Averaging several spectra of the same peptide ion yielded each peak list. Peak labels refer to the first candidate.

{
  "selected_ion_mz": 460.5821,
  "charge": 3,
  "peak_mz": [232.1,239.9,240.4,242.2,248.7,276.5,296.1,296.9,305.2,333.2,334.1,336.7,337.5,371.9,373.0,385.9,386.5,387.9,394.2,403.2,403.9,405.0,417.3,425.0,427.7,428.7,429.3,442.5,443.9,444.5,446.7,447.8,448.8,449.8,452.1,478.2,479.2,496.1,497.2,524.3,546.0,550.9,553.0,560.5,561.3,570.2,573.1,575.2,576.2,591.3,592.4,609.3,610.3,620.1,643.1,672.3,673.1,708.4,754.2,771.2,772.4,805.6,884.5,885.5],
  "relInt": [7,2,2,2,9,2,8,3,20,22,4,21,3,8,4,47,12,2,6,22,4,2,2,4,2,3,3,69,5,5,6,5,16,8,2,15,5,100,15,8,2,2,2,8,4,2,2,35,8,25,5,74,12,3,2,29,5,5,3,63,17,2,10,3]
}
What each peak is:
ion	m/z
y2	232.1
b2	242.2
y4++	248.7
y5++	305.2
y3	333.2
b6++	336.7
b7++	385.9
y7++	403.2
b8++	442.5
y4-H2O	478.2
y4	496.1
y4 isotope	497.2
b9++	524.3
b5 or b10++	575.2
y5-H2O	591.3
y5-H2O isotope	592.4
y5	609.3
y5 isotope	610.3
b6	672.3
y6	708.4
b8	884.5
b8 isotope	885.5
Call: LQDAFPVLYTGR (0.99)
Calculated monoisotopic mass: 1378.7245 Da; Backbone bonds with an ion: 7 of 11; Protein: Glycine dehydrogenase (decarboxylating) (gcvP, P33195); Taxon: Escherichia coli; Stretches of unproven order: L1-Q2, D3-F5, G11-R12

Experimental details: The sample analysed here came from Escherichia coli. For these spectra the fragmentation method was CID. Expect fragment mass errors of up to 0.5 m/z.